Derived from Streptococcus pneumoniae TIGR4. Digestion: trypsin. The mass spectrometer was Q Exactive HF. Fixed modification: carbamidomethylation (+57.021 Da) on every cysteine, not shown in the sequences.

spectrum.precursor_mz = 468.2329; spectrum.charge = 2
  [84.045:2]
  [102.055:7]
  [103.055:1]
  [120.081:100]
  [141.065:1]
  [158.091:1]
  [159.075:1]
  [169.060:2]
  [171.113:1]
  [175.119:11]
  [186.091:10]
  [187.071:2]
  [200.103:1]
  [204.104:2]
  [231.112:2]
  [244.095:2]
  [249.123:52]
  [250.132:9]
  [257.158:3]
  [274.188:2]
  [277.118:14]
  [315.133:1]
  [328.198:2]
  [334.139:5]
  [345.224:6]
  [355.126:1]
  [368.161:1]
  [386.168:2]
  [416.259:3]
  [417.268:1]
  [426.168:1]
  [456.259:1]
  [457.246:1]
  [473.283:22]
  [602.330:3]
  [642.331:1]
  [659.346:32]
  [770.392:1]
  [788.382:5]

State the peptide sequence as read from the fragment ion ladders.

The precursor sits at m/z 468.2329 with charge 2+, so the neutral mass is 934.451 Da.

The y ladder begins at 19.018 (water plus a proton) and is read from the C-terminus:
y1 175.119: +156.101 = R
y2 274.188: +99.069 = V
y3 345.224: +71.036 = A
y4 416.259: +71.035 = A
y5 473.283: +57.024 = G
y6 602.330: +129.047 = E
y7 659.346: +57.016 = G
y8 788.382: +129.036 = E
Last y -> MH+ (whole peptide): 147.08 = F

b ions: N-terminus first, starting mass one proton (1.007):
b2 277.118: +276.111 = possibly E + F (order not shown)
b3 334.139: +57.021 = G

Spectrum assigned to FEGEGAAVR (calc. 934.451 Da).

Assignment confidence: secure
Fragment annotation: 84.045: Imm-E-H2O; 102.055: Imm-E; 120.081: Imm-F; 158.091: y1-NH3; 159.075: internal EG-CO; 169.060: internal EG-H2O; 171.113: internal AV; 175.119: y1; 187.071: internal EG; 200.103: internal GAA; 244.095: internal GEG; 249.123: a2; 257.158: y2-NH3; 274.188: y2; 277.118: b2; 328.198: y3-NH3; 334.139: b3; 345.224: y3; 416.259: y4; 456.259: y5-NH3; 473.283: y5; 602.330: y6; 659.346: y7; 788.382: y8